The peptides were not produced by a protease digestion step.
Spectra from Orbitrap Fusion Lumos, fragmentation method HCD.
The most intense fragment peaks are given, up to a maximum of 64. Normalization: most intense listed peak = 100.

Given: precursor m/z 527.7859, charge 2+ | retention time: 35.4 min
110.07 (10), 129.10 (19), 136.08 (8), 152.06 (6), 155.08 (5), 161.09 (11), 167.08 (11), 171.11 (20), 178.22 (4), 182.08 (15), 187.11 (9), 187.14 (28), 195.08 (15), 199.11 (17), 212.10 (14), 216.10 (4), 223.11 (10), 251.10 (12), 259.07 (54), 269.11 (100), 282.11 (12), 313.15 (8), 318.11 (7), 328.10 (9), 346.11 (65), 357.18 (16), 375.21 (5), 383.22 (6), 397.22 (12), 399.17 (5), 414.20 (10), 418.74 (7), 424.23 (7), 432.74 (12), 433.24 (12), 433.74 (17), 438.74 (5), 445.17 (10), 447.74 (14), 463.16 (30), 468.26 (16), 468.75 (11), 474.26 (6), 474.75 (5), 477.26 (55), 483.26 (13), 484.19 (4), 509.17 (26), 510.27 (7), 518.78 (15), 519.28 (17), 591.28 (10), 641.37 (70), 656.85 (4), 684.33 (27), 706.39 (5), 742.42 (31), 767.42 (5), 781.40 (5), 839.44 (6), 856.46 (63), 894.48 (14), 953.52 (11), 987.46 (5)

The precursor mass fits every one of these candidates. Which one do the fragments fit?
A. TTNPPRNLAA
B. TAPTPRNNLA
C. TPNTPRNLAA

C fits best. Matches among the b and y ions: 9 for A, 3 for B and 13 for C.

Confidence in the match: confident, 99%
Fragment annotation: y6 at 641.37 | y8 at 856.46 | y9²⁺ at 477.26 | y7 at 742.42 | a2 at 171.11 | b2 at 199.11 | parent-H2O²⁺ iso1 at 519.28 | y9-H2O²⁺ at 468.26 | parent-H2O²⁺ at 518.78 | b8²⁺ at 447.74 | b8 at 894.48 | b9²⁺ at 483.26 | y9 at 953.52 | y2 at 161.09 | y9-NH3²⁺ at 468.75 | b4 at 414.20 | b3 at 313.15 | y8-NH3 at 839.44 | b9-H2O²⁺ at 474.26 | b7 at 781.40 | b9-NH3²⁺ at 474.75 | b8-H2O²⁺ at 438.74